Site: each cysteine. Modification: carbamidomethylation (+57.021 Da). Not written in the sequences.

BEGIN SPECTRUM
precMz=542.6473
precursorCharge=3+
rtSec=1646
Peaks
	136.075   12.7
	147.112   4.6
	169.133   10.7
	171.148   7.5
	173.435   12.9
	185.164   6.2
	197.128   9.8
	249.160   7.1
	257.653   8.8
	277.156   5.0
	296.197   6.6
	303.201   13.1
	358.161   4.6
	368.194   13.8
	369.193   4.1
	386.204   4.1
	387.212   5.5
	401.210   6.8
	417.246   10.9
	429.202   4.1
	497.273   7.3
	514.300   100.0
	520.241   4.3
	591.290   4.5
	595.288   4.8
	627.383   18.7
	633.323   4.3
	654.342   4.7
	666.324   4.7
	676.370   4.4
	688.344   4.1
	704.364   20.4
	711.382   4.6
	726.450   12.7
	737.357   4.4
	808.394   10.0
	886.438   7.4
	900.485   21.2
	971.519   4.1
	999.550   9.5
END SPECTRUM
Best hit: FKDEIAPVVIPNK[+27.9949]K
Confidence: probable, 90%
Lower-ranked matches: none close
Mods: formylation on K13
Chemical formula: C76H124N18O21
Precursor error: +0.8 ppm
Protein match: Acetyl-CoA C-acetyltransferase (atoB, D5RE94)
Protein positions: 196-209
Observed mass: 1624.920 Da
Stretches of unproven order: F1-E4
Annotation: {"y1": 147.112, "int PV-CO": 169.133, "int PV": 197.128, "y4 2+": 257.653, "int PVV": 296.197, "y2": 303.201, "int DEI": 358.161, "int PNK[+27.9949]": 368.194, "b7 2+": 401.210, "y3": 417.246, "y4-NH3": 497.273, "y4": 514.300, "b4": 520.241, "y5": 627.383, "b5": 633.323, "a6": 676.370, "b6": 704.364, "y6": 726.450, "b8": 900.485, "b9": 999.550}

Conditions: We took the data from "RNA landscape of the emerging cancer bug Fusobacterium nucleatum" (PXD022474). The sample was prepared from Fusobacterium nucleatum subsp. nucleatum ATCC 23726. The sample: strain: ATCC 23726. Protease for the digest: trypsin. Run on Orbitrap Fusion, fragmented with HCD.